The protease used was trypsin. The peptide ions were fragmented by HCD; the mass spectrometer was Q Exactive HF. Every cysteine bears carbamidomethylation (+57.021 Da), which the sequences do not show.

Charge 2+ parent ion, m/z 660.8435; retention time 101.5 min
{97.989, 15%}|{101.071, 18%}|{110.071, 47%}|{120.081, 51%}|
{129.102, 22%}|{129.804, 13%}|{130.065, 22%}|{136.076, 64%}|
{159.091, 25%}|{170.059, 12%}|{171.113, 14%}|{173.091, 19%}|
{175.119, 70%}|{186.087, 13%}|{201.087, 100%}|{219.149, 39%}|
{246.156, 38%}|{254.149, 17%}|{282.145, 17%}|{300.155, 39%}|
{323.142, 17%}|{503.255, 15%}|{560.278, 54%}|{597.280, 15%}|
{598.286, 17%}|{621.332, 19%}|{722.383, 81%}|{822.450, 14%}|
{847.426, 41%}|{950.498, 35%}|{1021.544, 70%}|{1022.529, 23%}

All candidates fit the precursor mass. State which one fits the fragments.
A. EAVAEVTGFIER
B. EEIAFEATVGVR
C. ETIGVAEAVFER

Option A, EAVAEVTGFIER.

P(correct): 99%
Peak labels: b_2 (201.087), y_6 (722.383), y_1 (175.119), immonium F (120.081), b_3 (300.155), y_8 (950.498), a_2 (173.091), y_5 (621.332), b_3-H2O (282.145), AV internal (171.113)